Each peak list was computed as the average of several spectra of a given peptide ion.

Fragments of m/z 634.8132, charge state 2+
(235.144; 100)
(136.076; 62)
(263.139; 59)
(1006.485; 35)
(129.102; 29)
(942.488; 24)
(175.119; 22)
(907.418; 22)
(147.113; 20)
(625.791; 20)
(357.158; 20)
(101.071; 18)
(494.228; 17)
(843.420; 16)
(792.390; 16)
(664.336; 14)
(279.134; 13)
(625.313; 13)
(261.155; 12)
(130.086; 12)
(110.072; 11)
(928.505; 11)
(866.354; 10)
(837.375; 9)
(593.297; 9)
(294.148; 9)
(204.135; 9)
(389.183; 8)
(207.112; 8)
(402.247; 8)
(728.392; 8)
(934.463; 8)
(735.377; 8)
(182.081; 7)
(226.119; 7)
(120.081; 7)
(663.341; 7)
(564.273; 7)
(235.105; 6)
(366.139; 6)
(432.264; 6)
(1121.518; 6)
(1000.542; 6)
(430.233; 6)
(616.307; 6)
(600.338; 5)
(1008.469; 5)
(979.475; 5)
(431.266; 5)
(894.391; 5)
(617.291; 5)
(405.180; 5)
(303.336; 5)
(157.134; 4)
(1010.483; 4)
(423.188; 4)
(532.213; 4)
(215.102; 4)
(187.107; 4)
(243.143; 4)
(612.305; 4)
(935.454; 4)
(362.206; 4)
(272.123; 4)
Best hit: YVVDGAAVAEM[Oxidation]K [99%]
PTMs: oxidation on M11
Matched intensity: 60%
Backbone bonds with an ion: 10 of 11
Order taken from the database: Y1-V2
What each peak is:
(235.144; 100) "a2"
(136.076; 62) "Imm-Y"
(263.139; 59) "b2"
(1006.485; 35) "y10"
(129.102; 29) "y1-H2O"
(942.488; 24) "y10-CH4SO"
(175.119; 22) "none"
(907.418; 22) "y9"
(147.113; 20) "y1"
(625.791; 20) "none"
(357.158; 20) "none"
(101.071; 18) "none"
(494.228; 17) "y4"
(843.420; 16) "y9-CH4SO"
(792.390; 16) "y8"
(664.336; 14) "y6"
(279.134; 13) "none"
(625.313; 13) "none"
(261.155; 12) "none"
(130.086; 12) "y1-NH3"
(110.072; 11) "none"
(928.505; 11) "none"
(866.354; 10) "none"
(837.375; 9) "none"
(593.297; 9) "y5"
(294.148; 9) "y2"
(204.135; 9) "none"
(389.183; 8) "none"
(207.112; 8) "none"
(402.247; 8) "none"
(728.392; 8) "y8-CH4SO"
(934.463; 8) "none"
(735.377; 8) "y7"
(182.081; 7) "none"
(226.119; 7) "none"
(120.081; 7) "none"
(663.341; 7) "none"
(564.273; 7) "none"
(235.105; 6) "none"
(366.139; 6) "none"
(432.264; 6) "none"
(1121.518; 6) "none"
(1000.542; 6) "none"
(430.233; 6) "y4-CH4SO"
(616.307; 6) "none"
(600.338; 5) "y6-CH4SO"
(1008.469; 5) "none"
(979.475; 5) "none"
(431.266; 5) "none"
(894.391; 5) "none"
(617.291; 5) "none"
(405.180; 5) "y3-H2O"
(303.336; 5) "none"
(157.134; 4) "none"
(1010.483; 4) "none"
(423.188; 4) "y3"
(532.213; 4) "none"
(215.102; 4) "VD internal"
(187.107; 4) "VD-CO internal"
(243.143; 4) "none"
(612.305; 4) "none"
(935.454; 4) "none"
(362.206; 4) "b3"
(272.123; 4) "VDG internal"

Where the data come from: The sample comes from Escherichia coli. Fragmented by HCD.